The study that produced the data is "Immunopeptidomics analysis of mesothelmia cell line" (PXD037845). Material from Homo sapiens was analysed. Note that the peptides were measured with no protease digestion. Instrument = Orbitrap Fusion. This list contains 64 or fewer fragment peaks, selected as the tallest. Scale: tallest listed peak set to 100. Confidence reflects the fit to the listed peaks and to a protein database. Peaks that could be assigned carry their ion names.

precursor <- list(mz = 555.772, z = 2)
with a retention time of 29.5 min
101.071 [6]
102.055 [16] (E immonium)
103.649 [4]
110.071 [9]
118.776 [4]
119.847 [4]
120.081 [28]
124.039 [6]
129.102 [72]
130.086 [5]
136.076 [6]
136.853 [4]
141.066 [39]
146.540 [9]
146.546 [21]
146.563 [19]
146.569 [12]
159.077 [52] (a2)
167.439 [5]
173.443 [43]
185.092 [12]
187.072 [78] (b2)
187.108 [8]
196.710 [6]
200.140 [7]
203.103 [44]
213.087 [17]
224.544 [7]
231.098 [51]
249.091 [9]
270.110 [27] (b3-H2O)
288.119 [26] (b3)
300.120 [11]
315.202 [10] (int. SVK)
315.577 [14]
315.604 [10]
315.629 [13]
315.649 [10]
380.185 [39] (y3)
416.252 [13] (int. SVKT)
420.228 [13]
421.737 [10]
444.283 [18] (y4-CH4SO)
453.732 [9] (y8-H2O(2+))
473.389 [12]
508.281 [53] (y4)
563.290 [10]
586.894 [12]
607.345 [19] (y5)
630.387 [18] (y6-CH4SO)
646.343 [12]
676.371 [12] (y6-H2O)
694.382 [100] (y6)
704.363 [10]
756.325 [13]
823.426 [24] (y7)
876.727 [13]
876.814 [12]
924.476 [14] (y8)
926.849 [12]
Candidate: GETESVKTM[Oxidation]I
Estimated probability: 99%
Not ruled out: -
Modifications: oxidation on M9
Molecular formula: C45H79N11O19S
Calculated mass: 1109.5274 Da
Intensity explained: 45%
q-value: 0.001